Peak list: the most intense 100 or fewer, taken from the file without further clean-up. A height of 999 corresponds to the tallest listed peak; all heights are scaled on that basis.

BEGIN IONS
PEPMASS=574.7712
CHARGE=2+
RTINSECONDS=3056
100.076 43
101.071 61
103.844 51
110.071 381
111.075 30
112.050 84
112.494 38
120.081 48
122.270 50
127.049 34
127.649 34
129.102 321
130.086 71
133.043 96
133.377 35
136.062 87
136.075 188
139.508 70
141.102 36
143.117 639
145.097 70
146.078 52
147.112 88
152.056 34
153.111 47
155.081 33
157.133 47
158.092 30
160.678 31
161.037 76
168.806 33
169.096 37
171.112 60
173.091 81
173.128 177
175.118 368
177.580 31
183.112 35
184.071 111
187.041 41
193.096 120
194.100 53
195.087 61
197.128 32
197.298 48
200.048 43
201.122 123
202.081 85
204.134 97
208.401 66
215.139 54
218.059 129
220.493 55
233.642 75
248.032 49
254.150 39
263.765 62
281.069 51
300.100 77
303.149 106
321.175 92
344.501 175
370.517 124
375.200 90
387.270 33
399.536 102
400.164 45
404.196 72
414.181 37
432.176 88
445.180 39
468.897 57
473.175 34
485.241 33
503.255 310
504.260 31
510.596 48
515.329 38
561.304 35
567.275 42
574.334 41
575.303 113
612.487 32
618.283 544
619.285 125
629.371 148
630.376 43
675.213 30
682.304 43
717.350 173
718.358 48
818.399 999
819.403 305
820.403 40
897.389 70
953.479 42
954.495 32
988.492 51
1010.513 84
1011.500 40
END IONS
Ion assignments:
  175.118 y(1)
  375.200 y(3)
  503.255 y(4)
  618.283 y(5)
  717.350 y(6)
  818.399 y(7)
  988.492 y(9)
  161.037 b(2)
  218.059 b(3)
  158.092 y(1)-NH3
  485.241 y(4)-H2O
  200.048 b(3)-H2O
  414.181 b(5)-H2O
  133.043 a(2)
  101.071 immonium Q
  504.260 y(4) isotope
  619.285 y(5) isotope
  718.358 y(6) isotope
  819.403 y(7) isotope
  820.403 y(7) 2nd isotope
Likeliest peptide: GCGITVDQAER (confidence 99%)
Theoretical neutral mass: 1147.5292 Da | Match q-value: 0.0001 | Neutral mass: 1147.528 Da | Order not fixed by the main ion series: G1-C2, A9-E10

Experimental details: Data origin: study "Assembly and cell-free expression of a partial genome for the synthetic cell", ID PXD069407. The sample: material: cell-free expression reaction (PURE system); time: 16 h at 37 °C; extract: tryptic digest. Digestion of the proteins employed trypsin. Instrument = Q Exactive.